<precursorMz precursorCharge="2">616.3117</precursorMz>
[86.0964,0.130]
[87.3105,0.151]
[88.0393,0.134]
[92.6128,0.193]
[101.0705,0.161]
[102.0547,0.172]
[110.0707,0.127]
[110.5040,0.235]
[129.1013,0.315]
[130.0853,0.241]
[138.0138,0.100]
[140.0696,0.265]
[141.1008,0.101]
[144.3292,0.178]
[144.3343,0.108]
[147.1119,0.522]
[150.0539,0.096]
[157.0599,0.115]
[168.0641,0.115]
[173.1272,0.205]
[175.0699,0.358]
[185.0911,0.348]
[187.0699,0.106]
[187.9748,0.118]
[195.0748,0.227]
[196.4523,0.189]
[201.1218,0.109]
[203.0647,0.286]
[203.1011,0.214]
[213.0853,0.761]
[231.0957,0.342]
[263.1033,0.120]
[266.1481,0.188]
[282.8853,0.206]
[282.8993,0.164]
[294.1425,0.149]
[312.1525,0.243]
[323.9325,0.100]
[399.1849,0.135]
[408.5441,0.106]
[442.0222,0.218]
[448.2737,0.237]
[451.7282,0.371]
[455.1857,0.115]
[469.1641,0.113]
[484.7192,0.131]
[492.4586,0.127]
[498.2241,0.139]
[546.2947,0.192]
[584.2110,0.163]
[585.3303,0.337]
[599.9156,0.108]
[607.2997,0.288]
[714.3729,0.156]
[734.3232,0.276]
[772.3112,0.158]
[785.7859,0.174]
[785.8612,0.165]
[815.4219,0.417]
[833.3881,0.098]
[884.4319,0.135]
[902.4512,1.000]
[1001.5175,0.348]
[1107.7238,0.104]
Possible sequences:
- ETVSTEHTSLK [high]
Modifications: none; Monoisotopic mass: 1230.6092 Da; Error: -0.3 ppm; Explained intensity: 50%; Cleavages seen: 7 of 10; Source protein: Cortactin (CTTN, A0A671XRS5); Protein positions: 71-81; Organism: Sparus aurata; Observed mass: 1230.609 Da; Stretches of unproven order: E1-T2, T8-L10
Marked peaks: 902.45 -> y(8) | 213.09 -> b(2)-H2O | 147.11 -> y(1) | 815.42 -> y(7) | 451.73 -> y(8)(2+) | 1001.52 -> y(9) | 231.10 -> b(2) | 585.33 -> y(5) | 129.10 -> y(1)-H2O | 607.30 -> precursor-H2O(2+) | 312.15 -> b(3)-H2O | 130.09 -> y(1)-NH3 | 448.27 -> y(4) | 203.10 -> a(2) | 173.13 -> int TV-CO | 102.05 -> a(1) | 714.37 -> y(6) | 399.18 -> b(4)-H2O | 86.10 -> L/I immonium | 110.07 -> H immonium | 455.19 -> int STEH | 201.12 -> int TV

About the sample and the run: Source species: Sparus aurata. The sample: material: skin mucus; treatment: repeated net-handling. Protein digestion was performed with trypsin. The spectra were recorded on Q Exactive.